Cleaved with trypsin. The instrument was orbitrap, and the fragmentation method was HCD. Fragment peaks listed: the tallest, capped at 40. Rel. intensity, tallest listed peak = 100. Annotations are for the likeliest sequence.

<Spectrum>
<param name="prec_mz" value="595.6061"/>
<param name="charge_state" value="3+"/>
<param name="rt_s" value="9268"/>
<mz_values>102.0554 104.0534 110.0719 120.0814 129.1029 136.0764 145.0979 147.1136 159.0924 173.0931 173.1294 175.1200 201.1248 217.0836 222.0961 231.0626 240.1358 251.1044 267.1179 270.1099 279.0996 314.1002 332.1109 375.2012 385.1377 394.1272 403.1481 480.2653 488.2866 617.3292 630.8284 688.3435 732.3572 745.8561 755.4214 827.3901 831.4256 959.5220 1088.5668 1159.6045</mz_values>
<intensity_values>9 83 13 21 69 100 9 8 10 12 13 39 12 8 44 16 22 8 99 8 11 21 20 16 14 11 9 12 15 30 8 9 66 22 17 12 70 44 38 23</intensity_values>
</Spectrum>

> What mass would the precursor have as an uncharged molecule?
Applying (m/z − 1.00728) × 3 yields 1783.796 Da.

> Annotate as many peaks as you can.
175.1200,y1
375.2012,y3
488.2866,y4
617.3292,y5
732.3572,y6
831.4256,y7
959.5220,y8
480.2653,y8²⁺
1088.5668,y9
1159.6045,y10
630.8284,y11²⁺
688.3435,y12²⁺
745.8561,y13²⁺
827.3901,y14²⁺
267.1179,a2
145.0979,int. TA-CO
173.0931,int. TA
217.0836,int. DT
231.0626,int. DD
251.1044,int. YD-CO
279.0996,int. YD
314.1002,int. DDT-H2O
332.1109,int. DDT
394.1272,int. YDD
403.1481,int. DDTA
102.0554,imm E
104.0534,imm M
136.0764,imm Y

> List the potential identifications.
MYDDTAEKVDEIAER
How sure: almost certain, 99%

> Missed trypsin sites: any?
1 missed, following K8.

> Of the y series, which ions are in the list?
y1, y3, y4, y5, y6, y7, y8, y9, y10, y11, y12, y13 and y14.

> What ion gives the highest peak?
The ion observed at m/z 136.0764 is imm Y. It represents the immonium ion of tyrosine.